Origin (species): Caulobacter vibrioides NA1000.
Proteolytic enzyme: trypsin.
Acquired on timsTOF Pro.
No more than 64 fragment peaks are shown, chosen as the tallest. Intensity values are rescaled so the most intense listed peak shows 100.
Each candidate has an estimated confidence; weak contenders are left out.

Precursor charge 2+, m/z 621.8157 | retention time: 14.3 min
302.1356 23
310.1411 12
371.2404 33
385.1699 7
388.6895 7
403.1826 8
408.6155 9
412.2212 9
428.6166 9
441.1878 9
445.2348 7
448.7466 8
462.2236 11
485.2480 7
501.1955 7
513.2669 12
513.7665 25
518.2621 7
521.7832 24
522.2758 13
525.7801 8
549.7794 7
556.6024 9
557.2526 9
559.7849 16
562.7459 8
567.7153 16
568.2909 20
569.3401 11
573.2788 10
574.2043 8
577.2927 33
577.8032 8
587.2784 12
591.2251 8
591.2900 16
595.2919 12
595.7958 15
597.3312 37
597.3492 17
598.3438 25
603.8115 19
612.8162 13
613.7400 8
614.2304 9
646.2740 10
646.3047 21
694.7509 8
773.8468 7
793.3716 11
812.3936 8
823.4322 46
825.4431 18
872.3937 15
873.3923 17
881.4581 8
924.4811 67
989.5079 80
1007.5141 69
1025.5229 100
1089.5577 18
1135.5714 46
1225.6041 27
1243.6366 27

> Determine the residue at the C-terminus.
A (alanine).

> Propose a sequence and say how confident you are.
LTRPEPETTQA (0.99)

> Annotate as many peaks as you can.
302.1356 y3-NH3
371.2404 b3
403.1826 y4-NH3
412.2212 b7 2+
513.2669 b9 2+
557.2526 int PETTQ
568.2909 b10-H2O 2+
569.3401 a5
577.2927 b10 2+
597.3312 b5
612.8162 parent-H2O 2+
646.3047 y6
823.4322 b7
872.3937 y8
873.3923 y8 iso1
924.4811 b8
1007.5141 b9-H2O
1025.5229 b9
1135.5714 b10-H2O

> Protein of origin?
TonB-dependent receptor (CCNA_00210, A0A0H3C4Q2), residues 589 to 599.